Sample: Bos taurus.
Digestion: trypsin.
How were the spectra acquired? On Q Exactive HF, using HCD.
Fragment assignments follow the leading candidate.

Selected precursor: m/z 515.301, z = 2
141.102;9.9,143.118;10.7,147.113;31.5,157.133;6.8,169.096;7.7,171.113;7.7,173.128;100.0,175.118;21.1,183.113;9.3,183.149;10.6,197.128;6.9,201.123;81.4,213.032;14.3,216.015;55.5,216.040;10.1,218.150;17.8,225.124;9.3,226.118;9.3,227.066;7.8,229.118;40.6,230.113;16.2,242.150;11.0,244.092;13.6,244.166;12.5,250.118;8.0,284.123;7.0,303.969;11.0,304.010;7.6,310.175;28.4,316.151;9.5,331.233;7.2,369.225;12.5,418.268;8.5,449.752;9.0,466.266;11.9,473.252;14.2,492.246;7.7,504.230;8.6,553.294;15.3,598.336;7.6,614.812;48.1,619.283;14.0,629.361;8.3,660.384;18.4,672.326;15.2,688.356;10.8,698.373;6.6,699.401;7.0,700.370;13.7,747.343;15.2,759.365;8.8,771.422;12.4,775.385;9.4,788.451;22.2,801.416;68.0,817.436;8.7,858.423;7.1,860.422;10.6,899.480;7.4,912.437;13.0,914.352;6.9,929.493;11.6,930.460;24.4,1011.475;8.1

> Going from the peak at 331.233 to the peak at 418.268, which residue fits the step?
Observed difference: 87.035. Matching residue: serine (S). Residue mass: 87.032.

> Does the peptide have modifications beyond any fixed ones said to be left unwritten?
The answer is no.

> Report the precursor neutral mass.
1028.587 Da, the result of (m/z minus 1.00728) times 2.

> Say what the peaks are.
{"147.113": "y1", "331.233": "y3", "418.268": "y4", "788.451": "y7", "242.150": "b2", "201.123": "y4-NH3²⁺", "771.422": "y7-NH3", "899.480": "y8-NH3", "449.752": "y8-H2O²⁺", "225.124": "b2-NH3"}

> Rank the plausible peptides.
LQQELSALK
Confidence in the match: 98%
Apparently also in the isolation window: VETFSGVYK/2 at m/z 515.27, with b2 229.118, y2 310.175, y4 466.266, y5 553.294, y6 700.370, y7 801.416, y8 930.460